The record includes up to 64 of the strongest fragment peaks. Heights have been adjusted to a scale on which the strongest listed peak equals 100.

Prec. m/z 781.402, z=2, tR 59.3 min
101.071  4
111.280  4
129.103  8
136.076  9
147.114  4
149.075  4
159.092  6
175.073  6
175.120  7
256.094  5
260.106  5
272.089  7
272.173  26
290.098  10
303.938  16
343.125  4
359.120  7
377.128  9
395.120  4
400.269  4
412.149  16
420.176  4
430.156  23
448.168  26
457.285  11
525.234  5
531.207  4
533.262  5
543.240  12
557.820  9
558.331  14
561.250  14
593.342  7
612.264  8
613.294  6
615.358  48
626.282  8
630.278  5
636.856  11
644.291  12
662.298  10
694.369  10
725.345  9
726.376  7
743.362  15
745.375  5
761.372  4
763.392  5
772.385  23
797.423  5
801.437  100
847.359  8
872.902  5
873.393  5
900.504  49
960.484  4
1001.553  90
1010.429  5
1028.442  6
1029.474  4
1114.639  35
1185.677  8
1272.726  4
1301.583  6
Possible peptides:
1) SSDSALTVWGTGKPR (99%)
PTMs: none | Calculated mass: 1560.7896 Da | Explained intensity: 73% | Bond coverage: 13 of 14 | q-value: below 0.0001 | Protein: GDP-L-fucose synthase (Gfus, P23591) | Location: 200-214 | Protein's organism: Mus musculus | Precursor neutral mass: 1560.789 Da | Stretches of unproven order: none
Fragment assignments: 159.092 [W immonium] | 175.073 [b2] | 175.120 [y1] | 272.089 [b3-H2O] | 272.173 [y2] | 290.098 [b3] | 359.120 [b4-H2O] | 377.128 [b4] | 400.269 [y3] | 420.176 [a5] | 430.156 [b5-H2O] | 448.168 [b5] | 457.285 [y4] | 543.240 [b6-H2O] | 557.820 [y10++] | 558.331 [y5] | 561.250 [b6] | 593.342 [y11++] | 615.358 [y6] | 636.856 [y12++] | 644.291 [b7-H2O] | 662.298 [b7] | 694.369 [y13++] | 743.362 [b8-H2O] | 761.372 [b8] | 801.437 [y7] | 900.504 [y8] | 1001.553 [y9] | 1114.639 [y10] | 1185.677 [y11] | 1272.726 [y12]

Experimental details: Sample organism: Mus musculus. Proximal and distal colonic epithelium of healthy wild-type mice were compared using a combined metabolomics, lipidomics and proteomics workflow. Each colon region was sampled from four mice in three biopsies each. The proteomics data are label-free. The sample: genotype: wild type; health: healthy. Proteolytic enzyme: trypsin. Fragmentation: HCD; instrument: Q Exactive HF-X.